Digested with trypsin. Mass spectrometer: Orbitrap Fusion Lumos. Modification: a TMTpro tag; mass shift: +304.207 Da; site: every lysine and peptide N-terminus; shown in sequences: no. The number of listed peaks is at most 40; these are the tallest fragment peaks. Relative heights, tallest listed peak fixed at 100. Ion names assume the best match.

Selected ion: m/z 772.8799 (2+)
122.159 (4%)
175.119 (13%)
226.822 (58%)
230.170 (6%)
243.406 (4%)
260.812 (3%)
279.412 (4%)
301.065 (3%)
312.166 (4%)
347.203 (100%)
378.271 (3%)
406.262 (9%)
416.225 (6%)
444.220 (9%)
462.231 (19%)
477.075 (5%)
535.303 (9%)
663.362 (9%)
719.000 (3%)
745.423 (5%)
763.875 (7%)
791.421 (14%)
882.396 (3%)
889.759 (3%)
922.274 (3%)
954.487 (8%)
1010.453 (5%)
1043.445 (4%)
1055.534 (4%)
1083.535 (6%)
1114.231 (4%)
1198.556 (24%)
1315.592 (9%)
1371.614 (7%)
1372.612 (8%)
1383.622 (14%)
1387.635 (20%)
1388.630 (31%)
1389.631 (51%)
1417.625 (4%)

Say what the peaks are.
y3 = 347.203, b7 = 1198.556, y4 = 462.231, b4 = 791.421, y1 = 175.119, y4-H2O = 444.220, b3 = 663.362, b1 = 406.262, b2 = 535.303, b5 = 954.487, parent-H2O²⁺ = 763.875, b6 = 1083.535, y8 = 1010.453, a6 = 1055.534, y7 = 882.396, a1 = 378.271

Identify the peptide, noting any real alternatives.
#1 TEQQYEN(deam)ATR (0.99)

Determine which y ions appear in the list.
y1, y3, y4, y7 and y8.

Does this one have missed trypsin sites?
None were missed.

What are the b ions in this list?
b1, b2, b3, b4, b5, b6 and b7.